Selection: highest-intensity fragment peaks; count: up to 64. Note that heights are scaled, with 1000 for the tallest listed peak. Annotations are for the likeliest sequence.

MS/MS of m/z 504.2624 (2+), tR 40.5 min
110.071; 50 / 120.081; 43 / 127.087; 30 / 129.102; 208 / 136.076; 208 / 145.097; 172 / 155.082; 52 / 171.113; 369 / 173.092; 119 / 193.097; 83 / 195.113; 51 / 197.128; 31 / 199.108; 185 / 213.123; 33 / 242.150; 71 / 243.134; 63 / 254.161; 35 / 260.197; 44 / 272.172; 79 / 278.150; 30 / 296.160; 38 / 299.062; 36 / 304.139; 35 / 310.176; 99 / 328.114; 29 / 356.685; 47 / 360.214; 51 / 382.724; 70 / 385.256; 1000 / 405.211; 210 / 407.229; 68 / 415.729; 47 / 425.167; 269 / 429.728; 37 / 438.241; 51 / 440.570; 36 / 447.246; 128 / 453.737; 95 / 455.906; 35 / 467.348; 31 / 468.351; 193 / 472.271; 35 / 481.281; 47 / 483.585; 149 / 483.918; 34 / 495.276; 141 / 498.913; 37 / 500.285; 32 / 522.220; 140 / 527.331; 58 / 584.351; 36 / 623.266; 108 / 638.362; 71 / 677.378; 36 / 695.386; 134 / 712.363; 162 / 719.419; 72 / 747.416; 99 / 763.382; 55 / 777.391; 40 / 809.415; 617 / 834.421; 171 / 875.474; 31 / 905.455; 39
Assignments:
- a2, 171.113
- internal PP, 195.113
- b2, 199.108
- internal PR, 254.161
- b3-H2O, 278.150
- b3, 296.160
- internal PDD, 328.114
- y6++, 356.685
- y3, 385.256
- y7++, 405.211
- internal PPDD, 425.167
- y8++, 453.737
- y4, 500.285
- internal PPPDD, 522.220
- b6, 623.266
- y6, 712.363
- y7, 809.415
Sequence: TPPPDDPRL
Confidence: confident, 99%
Elemental formula: C44H70N12O15
Theoretical neutral mass: 1006.5084 Da
Error: +1.9 ppm
Share of listed intensity explained: 49%
Cleavages seen: 5 of 8
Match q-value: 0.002
Protein match: Sorting nexin-15 (SNX15, Q9NRS6)
Position in protein: 148-156
Organism: Homo sapiens
Measured neutral mass: 1006.510 Da

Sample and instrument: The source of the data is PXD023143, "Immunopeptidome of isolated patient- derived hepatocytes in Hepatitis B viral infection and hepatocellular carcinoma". Species: Homo sapiens. There was no protease digestion in this experiment. For these measurements the instrument was Orbitrap Fusion Lumos and fragmentation was done by HCD.